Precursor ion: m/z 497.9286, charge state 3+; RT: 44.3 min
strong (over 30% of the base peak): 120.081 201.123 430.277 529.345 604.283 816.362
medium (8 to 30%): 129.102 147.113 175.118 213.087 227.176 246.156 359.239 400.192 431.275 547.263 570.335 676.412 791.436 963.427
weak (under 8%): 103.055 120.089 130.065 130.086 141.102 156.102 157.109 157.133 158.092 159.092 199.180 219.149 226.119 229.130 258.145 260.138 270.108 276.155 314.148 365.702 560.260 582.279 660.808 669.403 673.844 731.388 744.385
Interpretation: RQDFGPDFVALAR (confidence 0.99)
Chemical formula: C67H102N20O19
Calculated mass: 1490.7630 Da
Cleavages seen: 10 of 12
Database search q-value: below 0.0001
Protein match: Uncharacterized protein (CCNA_01929, A0A0H3C938)
Position in protein: 83-95
Organism: Caulobacter vibrioides
Precursor neutral mass: 1490.764 Da
Stretches of unproven order: R1-D3
Fragment annotation: 175.118 y1; 246.156 y2; 359.239 y3; 430.277 y4; 529.345 y5; 676.412 y6; 791.436 y7; 400.192 b3; 547.263 b4; 604.283 b5; 816.362 b7; 963.427 b8; 157.109 y1-H2O; 158.092 y1-NH3; 229.130 y2-NH3; 213.087 internal PD; 270.108 internal GPD; 120.081 imm F

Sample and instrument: This sample is of Caulobacter vibrioides origin. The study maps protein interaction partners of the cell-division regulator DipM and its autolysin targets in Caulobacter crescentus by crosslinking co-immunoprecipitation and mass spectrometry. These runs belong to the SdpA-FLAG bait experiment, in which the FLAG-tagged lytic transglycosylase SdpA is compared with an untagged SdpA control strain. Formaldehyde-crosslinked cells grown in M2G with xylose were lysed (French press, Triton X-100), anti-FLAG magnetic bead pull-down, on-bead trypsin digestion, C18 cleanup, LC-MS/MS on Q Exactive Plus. Conditions of this sample: strain: NA1000 derivative; material: cells; extract: anti-FLAG co-immunoprecipitation after formaldehyde crosslinking. The peptides come from proteins digested with trypsin. Setup: Q Exactive Plus, HCD.